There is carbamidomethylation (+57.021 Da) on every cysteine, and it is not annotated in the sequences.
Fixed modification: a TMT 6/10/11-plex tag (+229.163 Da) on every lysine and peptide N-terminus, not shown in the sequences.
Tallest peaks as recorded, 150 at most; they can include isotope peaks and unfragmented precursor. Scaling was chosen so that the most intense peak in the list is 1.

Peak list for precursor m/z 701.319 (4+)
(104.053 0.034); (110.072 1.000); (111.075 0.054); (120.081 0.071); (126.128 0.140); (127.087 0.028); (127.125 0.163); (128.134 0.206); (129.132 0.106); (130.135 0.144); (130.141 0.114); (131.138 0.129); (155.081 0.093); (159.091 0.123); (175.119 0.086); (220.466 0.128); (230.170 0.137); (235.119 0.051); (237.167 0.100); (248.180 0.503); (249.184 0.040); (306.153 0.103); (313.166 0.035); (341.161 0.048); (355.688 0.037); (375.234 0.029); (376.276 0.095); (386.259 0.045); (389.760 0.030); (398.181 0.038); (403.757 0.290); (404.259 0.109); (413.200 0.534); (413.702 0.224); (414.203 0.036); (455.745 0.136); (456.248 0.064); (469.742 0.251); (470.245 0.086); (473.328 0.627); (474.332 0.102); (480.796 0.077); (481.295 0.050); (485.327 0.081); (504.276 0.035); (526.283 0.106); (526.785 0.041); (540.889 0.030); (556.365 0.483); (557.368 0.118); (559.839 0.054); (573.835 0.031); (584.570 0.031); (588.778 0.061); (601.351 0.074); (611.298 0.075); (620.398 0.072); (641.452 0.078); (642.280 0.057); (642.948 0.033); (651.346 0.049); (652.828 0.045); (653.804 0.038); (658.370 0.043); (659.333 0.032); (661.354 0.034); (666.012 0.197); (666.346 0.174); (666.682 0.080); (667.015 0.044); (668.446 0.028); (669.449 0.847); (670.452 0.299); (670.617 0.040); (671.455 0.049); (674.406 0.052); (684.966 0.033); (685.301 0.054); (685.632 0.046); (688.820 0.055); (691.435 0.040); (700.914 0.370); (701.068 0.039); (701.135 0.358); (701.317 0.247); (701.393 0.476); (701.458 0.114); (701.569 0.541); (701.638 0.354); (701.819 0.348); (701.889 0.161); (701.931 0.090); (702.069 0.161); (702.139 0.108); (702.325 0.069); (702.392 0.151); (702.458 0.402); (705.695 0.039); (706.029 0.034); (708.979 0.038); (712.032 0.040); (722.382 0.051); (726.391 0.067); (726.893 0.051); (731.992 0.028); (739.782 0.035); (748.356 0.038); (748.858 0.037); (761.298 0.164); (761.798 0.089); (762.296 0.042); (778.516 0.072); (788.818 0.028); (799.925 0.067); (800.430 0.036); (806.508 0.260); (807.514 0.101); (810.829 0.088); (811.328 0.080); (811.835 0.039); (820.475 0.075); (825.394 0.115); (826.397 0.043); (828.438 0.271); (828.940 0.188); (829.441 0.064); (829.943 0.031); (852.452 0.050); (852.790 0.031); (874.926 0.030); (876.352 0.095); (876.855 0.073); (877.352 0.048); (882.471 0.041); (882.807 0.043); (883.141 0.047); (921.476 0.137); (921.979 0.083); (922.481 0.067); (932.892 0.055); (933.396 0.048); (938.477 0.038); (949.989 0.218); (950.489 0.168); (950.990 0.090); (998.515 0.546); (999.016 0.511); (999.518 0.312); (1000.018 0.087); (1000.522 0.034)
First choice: not identified

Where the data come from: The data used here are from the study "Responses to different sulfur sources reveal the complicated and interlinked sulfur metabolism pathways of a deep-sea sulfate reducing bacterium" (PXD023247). In terms of species, the sample is from Oceanidesulfovibrio marinus. Experimental condition: run type: fraction series; strain: CS1; material: cells. The digest was prepared with trypsin. Instrument: Q Exactive Plus; fragmentation: HCD.